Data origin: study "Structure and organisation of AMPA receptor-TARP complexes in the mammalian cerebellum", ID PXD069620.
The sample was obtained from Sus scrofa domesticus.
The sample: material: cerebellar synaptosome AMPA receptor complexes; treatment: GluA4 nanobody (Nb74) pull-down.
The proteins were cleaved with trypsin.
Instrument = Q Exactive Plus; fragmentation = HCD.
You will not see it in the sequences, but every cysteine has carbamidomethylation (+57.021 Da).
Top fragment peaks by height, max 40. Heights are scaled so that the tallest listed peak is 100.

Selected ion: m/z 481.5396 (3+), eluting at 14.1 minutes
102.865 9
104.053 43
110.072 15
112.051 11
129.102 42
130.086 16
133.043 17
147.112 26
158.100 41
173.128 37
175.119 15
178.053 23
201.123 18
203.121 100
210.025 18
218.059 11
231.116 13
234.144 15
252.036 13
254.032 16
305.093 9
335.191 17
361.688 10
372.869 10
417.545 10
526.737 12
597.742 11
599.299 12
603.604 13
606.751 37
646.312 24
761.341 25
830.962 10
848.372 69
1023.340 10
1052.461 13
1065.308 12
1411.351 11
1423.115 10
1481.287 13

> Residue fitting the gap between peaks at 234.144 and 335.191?
Gap 101.047: threonine (T), residue mass 101.048.

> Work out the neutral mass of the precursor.
Result 1441.597 Da; calc: (m/z − 1.00728) × 3.

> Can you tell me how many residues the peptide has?
The peptide has 13 residues.

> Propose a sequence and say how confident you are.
{"MVCGSDGHTYTSK": "99%"}

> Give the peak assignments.
147.112	y1
234.144	y2
335.191	y3
599.299	y5
1052.461	y10
526.737	y10(2+)
606.751	y11(2+)
231.116	b2
129.102	y1-18
130.086	y1-17
597.742	y11-18(2+)
203.121	a2
305.093	internal CGS
104.053	immonium M
110.072	immonium H
133.043	immonium C(cam)